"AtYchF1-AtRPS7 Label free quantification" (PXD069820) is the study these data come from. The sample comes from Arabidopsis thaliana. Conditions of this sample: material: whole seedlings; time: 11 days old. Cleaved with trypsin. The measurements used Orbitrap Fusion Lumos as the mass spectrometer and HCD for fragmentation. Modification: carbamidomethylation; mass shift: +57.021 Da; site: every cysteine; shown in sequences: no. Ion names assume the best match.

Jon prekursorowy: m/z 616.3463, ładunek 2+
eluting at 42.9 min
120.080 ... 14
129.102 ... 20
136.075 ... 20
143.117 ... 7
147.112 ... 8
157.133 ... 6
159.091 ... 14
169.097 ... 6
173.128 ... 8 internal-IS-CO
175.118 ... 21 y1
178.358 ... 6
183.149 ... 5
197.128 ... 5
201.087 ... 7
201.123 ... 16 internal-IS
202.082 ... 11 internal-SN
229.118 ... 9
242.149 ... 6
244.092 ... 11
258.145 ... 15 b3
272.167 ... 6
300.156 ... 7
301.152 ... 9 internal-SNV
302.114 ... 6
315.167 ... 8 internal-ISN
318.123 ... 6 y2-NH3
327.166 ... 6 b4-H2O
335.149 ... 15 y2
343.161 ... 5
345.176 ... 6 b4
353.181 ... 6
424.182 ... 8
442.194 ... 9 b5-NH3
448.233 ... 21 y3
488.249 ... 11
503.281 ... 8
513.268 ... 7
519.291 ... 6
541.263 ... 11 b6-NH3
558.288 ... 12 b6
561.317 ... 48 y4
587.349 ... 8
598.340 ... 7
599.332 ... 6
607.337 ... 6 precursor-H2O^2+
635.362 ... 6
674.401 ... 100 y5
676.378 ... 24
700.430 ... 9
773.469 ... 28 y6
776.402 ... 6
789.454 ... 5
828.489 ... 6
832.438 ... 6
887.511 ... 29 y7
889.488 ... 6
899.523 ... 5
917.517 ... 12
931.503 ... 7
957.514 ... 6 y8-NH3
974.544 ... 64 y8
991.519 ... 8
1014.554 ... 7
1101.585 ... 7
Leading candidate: SGISNVILICR [99%]
Chemical formula: C52H94N16O16S | Calculated mass: 1230.6754 Da | Error: +2.1 ppm | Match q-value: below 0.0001 | Protein match: SEC12-like protein 2 (STL2P, Q39221) | Organism: Arabidopsis thaliana